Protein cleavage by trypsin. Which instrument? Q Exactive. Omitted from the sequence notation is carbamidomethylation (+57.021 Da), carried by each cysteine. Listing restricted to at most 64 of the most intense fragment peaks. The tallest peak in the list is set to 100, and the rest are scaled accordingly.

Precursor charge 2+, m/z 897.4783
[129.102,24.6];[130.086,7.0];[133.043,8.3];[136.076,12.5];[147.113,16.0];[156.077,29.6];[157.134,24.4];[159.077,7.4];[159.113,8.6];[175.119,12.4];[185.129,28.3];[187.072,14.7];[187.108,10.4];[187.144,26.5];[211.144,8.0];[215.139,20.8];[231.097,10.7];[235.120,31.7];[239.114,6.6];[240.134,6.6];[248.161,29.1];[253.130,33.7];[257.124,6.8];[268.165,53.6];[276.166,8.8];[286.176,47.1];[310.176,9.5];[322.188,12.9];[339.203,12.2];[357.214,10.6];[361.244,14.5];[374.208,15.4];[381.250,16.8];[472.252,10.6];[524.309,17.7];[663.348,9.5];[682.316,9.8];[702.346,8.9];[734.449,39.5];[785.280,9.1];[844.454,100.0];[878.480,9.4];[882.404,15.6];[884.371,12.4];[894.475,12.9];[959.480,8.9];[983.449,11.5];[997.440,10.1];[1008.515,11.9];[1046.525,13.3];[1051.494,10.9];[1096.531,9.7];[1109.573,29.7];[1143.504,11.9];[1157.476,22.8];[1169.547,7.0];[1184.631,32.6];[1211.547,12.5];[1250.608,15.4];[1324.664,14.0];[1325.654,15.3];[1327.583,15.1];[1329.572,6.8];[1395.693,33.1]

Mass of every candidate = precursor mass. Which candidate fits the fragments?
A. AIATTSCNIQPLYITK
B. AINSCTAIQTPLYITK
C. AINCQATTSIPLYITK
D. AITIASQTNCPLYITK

D
Tally of matched b and y ions: 7 for A, 7 for B, 6 for C and 12 for D.

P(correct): 0.99
Explained peaks: 268.165 b3-H2O; 286.176 b3; 734.449 y6; 1395.693 y12; 1109.573 y9; 248.161 y2; 185.129 b2; 129.102 y1-H2O; 157.134 a2; 524.309 y4; 381.250 b4-H2O; 147.113 y1; 374.208 int(PLY); 361.244 y3; 1324.664 y11; 894.475 y7; 136.076 immonium Y; 1008.515 y8; 133.043 immonium C(cam); 130.086 y1-NH3